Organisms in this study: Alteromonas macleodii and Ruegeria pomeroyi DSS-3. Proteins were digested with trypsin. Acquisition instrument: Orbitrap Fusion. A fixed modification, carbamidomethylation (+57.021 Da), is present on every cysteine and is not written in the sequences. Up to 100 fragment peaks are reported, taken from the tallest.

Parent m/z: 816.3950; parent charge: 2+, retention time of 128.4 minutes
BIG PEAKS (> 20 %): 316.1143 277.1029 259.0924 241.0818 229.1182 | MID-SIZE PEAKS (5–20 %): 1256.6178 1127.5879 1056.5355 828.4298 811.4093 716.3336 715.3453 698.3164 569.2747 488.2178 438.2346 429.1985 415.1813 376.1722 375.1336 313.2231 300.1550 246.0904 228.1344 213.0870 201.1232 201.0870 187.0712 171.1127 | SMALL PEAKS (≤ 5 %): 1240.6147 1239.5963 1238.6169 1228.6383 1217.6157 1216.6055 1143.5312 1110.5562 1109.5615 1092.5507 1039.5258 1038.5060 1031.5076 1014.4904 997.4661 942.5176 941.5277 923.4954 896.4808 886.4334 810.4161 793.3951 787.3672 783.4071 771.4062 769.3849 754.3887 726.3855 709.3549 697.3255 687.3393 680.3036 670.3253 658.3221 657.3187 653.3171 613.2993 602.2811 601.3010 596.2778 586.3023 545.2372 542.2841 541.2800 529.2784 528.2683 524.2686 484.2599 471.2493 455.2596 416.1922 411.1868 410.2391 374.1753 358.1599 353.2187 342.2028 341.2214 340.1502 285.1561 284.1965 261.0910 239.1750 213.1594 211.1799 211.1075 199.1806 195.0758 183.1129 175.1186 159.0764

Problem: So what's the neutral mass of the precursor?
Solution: 1630.775 Da, calculated as (m/z − 1.00728) × 2.

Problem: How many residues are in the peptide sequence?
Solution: Residues: 15.

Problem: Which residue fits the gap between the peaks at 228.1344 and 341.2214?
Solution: The interval measures 113.0870 and matches leucine or isoleucine (L/I), residue mass 113.0841.

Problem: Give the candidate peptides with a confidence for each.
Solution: GLGLNMELLDAEVEE (prob. 99%)

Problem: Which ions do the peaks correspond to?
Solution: 259.0924 [y2-H2O] | 229.1182 [internal LD] | 277.1029 [y2] | 316.1143 [internal DAE] | 201.1232 [internal LD-CO] | 201.0870 [internal AE] | 187.0712 [internal DA] | 300.1550 [internal LDA] | 828.4298 [b8] | 811.4093 [b8-NH3] | 228.1344 [b3] | 698.3164 [b7-NH3] | 415.1813 [internal DAEV] | 429.1985 [internal LDAE] | 1256.6178 [b12] | 1056.5355 [b10] | 171.1127 [b2] | 438.2346 [b5-NH3] | 488.2178 [internal LNME] | 376.1722 [y3] | 715.3453 [b7] | 569.2747 [b6-NH3] | 246.0904 [internal NM] | 1127.5879 [b11] | 313.2231 [a4] | 375.1336 [internal NME] | 810.4161 [b8-H2O] | 358.1599 [y3-H2O] | 1238.6169 [b12-H2O] | 586.3023 [b6] | 285.1561 [internal GLN] | 923.4954 [b9-H2O] | 1110.5562 [b11-NH3] | 1239.5963 [b12-NH3] | 284.1965 [internal LGL] | 261.0910 [internal ME] | 342.2028 [internal LLD] | 159.0764 [internal DA-CO] | 374.1753 [internal MEL] | 455.2596 [b5] | 1109.5615 [b11-H2O] | 341.2214 [b4]

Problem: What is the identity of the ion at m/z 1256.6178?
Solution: m/z 1256.6178, ion b12, the first 12 residues (GLGLNMELLDAE), charge 1+.

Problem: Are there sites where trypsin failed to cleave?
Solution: None present.

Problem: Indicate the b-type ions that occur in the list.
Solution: b2, b3, b4, b5, b6, b7, b8, b10, b11 and b12.

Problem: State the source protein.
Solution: DNA-directed RNA polymerase subunit beta (rpoB, Q5LMQ5, Ruegeria pomeroyi), residues 1364 to 1378.